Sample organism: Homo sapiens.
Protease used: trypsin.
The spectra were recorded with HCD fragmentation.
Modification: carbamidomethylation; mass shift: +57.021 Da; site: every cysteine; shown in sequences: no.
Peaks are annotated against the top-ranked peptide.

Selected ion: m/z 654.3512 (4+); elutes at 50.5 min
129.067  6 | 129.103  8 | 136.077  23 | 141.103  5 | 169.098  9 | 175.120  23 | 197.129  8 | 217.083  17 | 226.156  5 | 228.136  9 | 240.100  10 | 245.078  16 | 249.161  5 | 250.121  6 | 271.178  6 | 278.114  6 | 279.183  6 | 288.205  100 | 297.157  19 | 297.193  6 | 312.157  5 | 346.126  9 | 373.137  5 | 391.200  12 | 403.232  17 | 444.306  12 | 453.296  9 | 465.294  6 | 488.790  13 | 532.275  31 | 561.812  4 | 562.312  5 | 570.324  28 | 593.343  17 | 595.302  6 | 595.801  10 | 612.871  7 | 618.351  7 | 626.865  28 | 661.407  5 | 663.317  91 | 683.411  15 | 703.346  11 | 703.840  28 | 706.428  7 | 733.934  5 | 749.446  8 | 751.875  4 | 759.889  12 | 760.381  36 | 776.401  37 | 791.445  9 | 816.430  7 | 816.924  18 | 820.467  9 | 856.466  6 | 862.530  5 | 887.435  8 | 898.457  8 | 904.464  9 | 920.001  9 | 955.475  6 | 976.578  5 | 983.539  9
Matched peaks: 136.077 imm Y, 141.103 internal PA-CO, 169.098 internal PA, 175.120 y1+, 217.083 internal TD, 226.156 internal KP, 228.136 internal LN, 245.078 internal DE, 250.121 internal NY-CO, 271.178 y2-NH3+, 278.114 internal NY, 288.205 y2+, 297.157 internal PAQ, 297.193 internal KPA, 346.126 internal TDE, 373.137 internal DEQ, 391.200 internal LNY, 403.232 y3+, 453.296 b4+, 488.790 b9++, 532.275 y4+, 561.812 b10-NH3++, 562.312 b10-NH3++ M+1, 570.324 b10++, 618.351 b11-NH3++, 626.865 b11++, 663.317 y5+, 683.411 b12++, 733.934 b13++, 749.446 b7+, 776.401 y6+, 791.445 b14++, 862.530 b8+, 887.435 y7-NH3+, 904.464 y7+, 920.001 b16++, 976.578 b9+
Peptide: RKPAPAQLNYLLTDEQIMEDLR [firm]
Modified residues: none; Molecular formula: C114H188N32O36S; Mass error: +6.6 ppm; Bond coverage: 16 of 21; Source protein: Sin3 histone deacetylase corepressor complex component SDS3 (SUDS3, Q9H7L9); Order not fixed by the main ion series: R1-A4, P5-Q7